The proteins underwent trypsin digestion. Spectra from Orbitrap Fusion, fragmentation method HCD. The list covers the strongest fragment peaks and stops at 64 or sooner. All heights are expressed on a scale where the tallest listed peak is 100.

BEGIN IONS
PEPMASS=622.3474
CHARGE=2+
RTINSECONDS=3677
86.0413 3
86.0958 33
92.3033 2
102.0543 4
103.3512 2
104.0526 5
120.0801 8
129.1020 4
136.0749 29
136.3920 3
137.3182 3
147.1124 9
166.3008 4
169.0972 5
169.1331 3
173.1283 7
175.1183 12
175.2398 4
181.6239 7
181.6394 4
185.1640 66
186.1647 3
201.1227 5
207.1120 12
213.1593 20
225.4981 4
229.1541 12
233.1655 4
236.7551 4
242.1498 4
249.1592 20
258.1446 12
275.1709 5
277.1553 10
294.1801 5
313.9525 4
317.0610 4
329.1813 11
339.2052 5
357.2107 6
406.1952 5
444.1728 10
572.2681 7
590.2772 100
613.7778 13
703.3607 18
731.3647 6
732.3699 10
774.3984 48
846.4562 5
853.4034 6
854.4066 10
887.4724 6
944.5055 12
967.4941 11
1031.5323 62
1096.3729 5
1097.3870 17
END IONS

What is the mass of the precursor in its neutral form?
In daltons, 1242.680, from (m/z − 1.00728) × 2.

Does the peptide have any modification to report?
No, none.

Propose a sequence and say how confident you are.
1) LVSGIALPSGSDK, probability 99%

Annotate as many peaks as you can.
590.2772 is y6, 185.1640 is a2, 1031.5323 is y11, 774.3984 is y8, 86.0958 is immonium L/I, 213.1593 is b2, 703.3607 is y7, 944.5055 is y10, 258.1446 is internal-SGI, 329.1813 is internal-SGIA, 444.1728 is internal-PSGSD, 147.1124 is y1, 572.2681 is y6-H2O, 357.2107 is b4, 887.4724 is y9, 406.1952 is y4, 339.2052 is b4-H2O, 242.1498 is internal-GIA, 129.1020 is y1-H2O

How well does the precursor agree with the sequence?
The error is -1.4 ppm relative to the theoretical m/z of 622.3483.

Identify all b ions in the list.
b2 and b4.

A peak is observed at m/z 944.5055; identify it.
It is y10 at m/z 944.5055: the last 10 residues (GIALPSGSDK), charge 1+.

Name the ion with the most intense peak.
mz=590.2772; ion=y6; description=the last 6 residues (PSGSDK), charge 1+